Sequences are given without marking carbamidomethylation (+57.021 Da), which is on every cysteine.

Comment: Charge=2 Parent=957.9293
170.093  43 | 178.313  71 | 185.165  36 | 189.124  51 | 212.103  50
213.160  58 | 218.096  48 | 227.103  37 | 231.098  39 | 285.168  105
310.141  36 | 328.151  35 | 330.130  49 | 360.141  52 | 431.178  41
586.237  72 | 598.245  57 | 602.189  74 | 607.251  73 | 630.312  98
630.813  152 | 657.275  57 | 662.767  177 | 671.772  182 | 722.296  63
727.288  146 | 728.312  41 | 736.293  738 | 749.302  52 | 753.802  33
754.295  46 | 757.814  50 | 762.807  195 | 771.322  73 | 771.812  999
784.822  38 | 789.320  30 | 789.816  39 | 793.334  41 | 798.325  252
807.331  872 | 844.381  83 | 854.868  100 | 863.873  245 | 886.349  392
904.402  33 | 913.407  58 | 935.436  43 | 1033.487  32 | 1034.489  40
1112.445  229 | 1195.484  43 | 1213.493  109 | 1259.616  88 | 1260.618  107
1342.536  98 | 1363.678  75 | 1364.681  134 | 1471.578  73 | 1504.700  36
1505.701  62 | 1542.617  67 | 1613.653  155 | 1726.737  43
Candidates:
* RQPNCDDPETEEAALVA (99%)
Modified residues: only the fixed ones
Chemical formula: C77H123N23O32S
Calculated mass: 1913.8425 Da
Precursor mass error: +0.8 ppm
Backbone bonds with an ion: 11 of 16
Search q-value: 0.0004
From protein: Alpha-2-HS-glycoprotein (AHSG, P02765)
Species: Homo sapiens
Peptide ends: one end was not made by the enzyme
Peaks accounted for: 185.165 (int LV-28); 189.124 (y2); 212.103 (int PN); 213.160 (int LV); 227.103 (int PE); 231.098 (int ET); 285.168 (b2); 310.141 (int PET-18); 328.151 (int PET); 330.130 (int EEA); 360.141 (int ETE); 431.178 (int TEEA); 586.237 (int PETEE); 598.245 (b10-18^2+); 602.189 (int PNCDD); 607.251 (b10^2+); 657.275 (int PETEEA); 662.767 (b11-18^2+); 671.772 (b11^2+); 727.288 (b12-18^2+); 736.293 (b12^2+); 754.295 (b6-17); 762.807 (b13-18^2+); 771.322 (b6); 771.812 (b13^2+); 798.325 (b14-18^2+); 807.331 (b14^2+); 854.868 (b15-18^2+); 863.873 (b15^2+); 886.349 (b7); 904.402 (b16-18^2+); 913.407 (b16^2+); 1112.445 (b9); 1195.484 (b10-18); 1213.493 (b10); 1342.536 (b11); 1471.578 (b12); 1542.617 (b13); 1613.653 (b14); 1726.737 (b15)

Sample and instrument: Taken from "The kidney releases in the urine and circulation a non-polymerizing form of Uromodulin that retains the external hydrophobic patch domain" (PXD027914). Species: Homo sapiens. Sample conditions: method: Orbitrap Fusion Lumos, chymotrypsin digest, EThcD. Cleavage enzyme: chymotrypsin. Peptides were fragmented with HCD.